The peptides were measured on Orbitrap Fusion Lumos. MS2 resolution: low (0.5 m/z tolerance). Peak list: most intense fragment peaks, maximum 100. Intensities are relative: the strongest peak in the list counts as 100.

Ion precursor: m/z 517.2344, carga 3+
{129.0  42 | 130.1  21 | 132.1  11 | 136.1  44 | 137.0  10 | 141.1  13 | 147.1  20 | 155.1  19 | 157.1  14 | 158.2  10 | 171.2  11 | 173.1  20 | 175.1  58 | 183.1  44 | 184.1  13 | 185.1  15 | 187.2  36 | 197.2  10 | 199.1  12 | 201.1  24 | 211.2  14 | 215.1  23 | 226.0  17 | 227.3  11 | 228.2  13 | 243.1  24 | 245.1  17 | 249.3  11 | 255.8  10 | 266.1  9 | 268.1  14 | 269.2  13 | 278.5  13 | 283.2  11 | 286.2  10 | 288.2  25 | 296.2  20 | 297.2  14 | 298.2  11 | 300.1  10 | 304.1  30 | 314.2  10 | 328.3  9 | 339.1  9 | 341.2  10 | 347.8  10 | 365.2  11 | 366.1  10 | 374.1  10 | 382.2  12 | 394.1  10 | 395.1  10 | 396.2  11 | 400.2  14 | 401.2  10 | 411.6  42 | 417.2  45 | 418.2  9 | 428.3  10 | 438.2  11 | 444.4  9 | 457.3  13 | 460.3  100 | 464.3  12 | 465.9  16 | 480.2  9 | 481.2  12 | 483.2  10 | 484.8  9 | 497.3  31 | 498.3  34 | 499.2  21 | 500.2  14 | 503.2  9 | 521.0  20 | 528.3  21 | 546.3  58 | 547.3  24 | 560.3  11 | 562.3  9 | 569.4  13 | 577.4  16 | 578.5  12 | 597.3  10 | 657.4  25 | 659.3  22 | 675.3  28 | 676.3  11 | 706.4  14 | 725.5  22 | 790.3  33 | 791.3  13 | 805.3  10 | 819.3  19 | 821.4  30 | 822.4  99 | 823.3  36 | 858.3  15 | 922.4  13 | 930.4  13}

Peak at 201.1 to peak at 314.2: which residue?
A difference of 113.1 is observed; it matches leucine or isoleucine (L/I), residue mass 113.1.

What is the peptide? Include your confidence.
EAINQGM(+15.99)DEELER [near certain]

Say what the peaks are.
{"175.1": "y1+", "546.3": "y4+", "417.2": "y3+", "790.3": "y6+", "304.1": "y2+", "675.3": "y5+", "201.1": "b2+", "547.3": "y4+ 13C", "528.3": "y4-H2O+ or a5+", "296.2": "b3-H2O+", "173.1": "a2+", "400.2": "y3-NH3+ or a4+", "157.1": "y1-H2O+", "791.3": "y6+ 13C", "676.3": "y5+ 13C", "438.2": "b8++", "286.2": "a3+ or y2-H2O+", "314.2": "b3+", "418.2": "y3+ 13C"}

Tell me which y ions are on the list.
y1, y2, y3, y4, y5 and y6.

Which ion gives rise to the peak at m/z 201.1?
For m/z 201.1, the assignment is b2+: the first 2 residues (EA), charge 1+.

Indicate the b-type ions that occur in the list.
b2, b3 and b8.